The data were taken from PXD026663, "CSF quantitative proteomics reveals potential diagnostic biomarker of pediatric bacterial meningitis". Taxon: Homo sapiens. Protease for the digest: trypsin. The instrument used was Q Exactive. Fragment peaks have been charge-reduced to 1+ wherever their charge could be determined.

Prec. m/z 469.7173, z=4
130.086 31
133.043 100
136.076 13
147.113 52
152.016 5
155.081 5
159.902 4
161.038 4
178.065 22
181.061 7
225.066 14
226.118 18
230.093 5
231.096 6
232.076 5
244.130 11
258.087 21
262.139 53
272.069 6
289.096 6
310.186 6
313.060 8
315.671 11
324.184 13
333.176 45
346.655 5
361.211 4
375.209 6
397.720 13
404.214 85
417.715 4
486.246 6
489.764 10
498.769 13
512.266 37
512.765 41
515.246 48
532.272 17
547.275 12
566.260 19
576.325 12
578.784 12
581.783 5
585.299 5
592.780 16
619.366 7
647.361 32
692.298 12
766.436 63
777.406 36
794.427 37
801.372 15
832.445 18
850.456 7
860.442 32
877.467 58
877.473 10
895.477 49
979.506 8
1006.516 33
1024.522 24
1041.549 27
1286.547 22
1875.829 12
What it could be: {"(+57.02)-RYKAAFTEC(+57.02)C(+57.02)QAADK": "50%", "RYK(+57.02)AAFTEC(+57.02)C(+57.02)QAADK": "20%"}
Too few site-determining ions to place the modification firmly.
Observed mass: 1874.840 Da
Matched peaks for the first candidate:
130.086 31 y1-NH3
133.043 100 imm C(cam)
136.076 13 imm Y
147.113 52 y1
152.016 5 ?
155.081 5 ?
159.902 4 ?
161.038 4 ?
178.065 22 ?
181.061 7 ?
225.066 14 ?
226.118 18 ?
230.093 5 ?
231.096 6 internal TE
232.076 5 ?
244.130 11 y2-H2O
258.087 21 ?
262.139 53 y2
272.069 6 ?
289.096 6 internal C(+57.02)Q
310.186 6 ?
313.060 8 ?
315.671 11 b5-NH3++
324.184 13 b5++
333.176 45 y3
346.655 5 y6++
361.211 4 ?
375.209 6 ?
397.720 13 b6++
404.214 85 y4
417.715 4 ?
486.246 6 ?
489.764 10 ?
498.769 13 ?
512.266 37 ?
512.765 41 b8++
515.246 48 y5-NH3
532.272 17 y5
547.275 12 ?
566.260 19 ?
576.325 12 b4
578.784 12 ?
581.783 5 ?
585.299 5 ?
592.780 16 b9++
619.366 7 a5
647.361 32 b5
692.298 12 y6
766.436 63 a6
777.406 36 b6-NH3
794.427 37 b6
801.372 15 ?
832.445 18 ?
850.456 7 ?
860.442 32 ?
877.467 58 b7-H2O
877.473 10 ?
895.477 49 b7
979.506 8 ?
1006.516 33 b8-H2O
1024.522 24 b8
1041.549 27 ?
1286.547 22 ?
1875.829 12 ?